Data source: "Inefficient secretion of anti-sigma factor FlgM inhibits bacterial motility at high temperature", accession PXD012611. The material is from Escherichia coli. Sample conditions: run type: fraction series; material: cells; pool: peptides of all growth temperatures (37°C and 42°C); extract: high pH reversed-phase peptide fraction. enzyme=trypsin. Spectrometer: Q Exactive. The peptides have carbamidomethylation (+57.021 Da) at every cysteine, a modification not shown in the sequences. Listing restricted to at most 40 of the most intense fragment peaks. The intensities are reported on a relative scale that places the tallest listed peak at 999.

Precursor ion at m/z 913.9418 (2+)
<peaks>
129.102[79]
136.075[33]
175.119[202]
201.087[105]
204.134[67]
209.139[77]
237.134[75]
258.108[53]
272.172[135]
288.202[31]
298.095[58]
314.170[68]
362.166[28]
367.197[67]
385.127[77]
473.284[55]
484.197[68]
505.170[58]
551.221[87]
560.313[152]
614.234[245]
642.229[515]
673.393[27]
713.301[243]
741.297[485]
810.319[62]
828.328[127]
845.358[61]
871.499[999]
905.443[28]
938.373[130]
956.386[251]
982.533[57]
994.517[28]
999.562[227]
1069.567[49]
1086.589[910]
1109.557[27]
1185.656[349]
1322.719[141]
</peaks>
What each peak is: 175.119 y1 | 288.202 y2 | 473.284 y4 | 560.313 y5 | 673.393 y6 | 871.499 y8 | 999.562 y9 | 1086.589 y10 | 1185.656 y11 | 1322.719 y12 | 258.108 b3 | 505.170 b5 | 642.229 b6 | 741.297 b7 | 828.328 b8 | 956.386 b9 | 982.533 y9-NH3 | 1069.567 y10-NH3 | 810.319 b8-H2O | 938.373 b9-H2O | 614.234 a6 | 713.301 a7 | 209.139 internal HV-CO | 237.134 internal HV | 298.095 internal CH | 385.127 internal SCH | 484.197 internal SCHV
Proposed peptides: {"AADSCHVSQPTLSGQIR": "near certain, 99%"}
Modified residues: only the fixed ones; Elemental formula: C74H123N25O27S; Theoretical neutral mass: 1825.8741 Da; Backbone bonds with an ion: 11 of 16; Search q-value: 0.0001; Protein match: Hydrogen peroxide-inducible genes activator (oxyR, P0ACQ6); Observed mass: 1825.869 Da; Residues whose order the peaks leave open: A1-D3, S4-C5, P10-T11, G14-Q15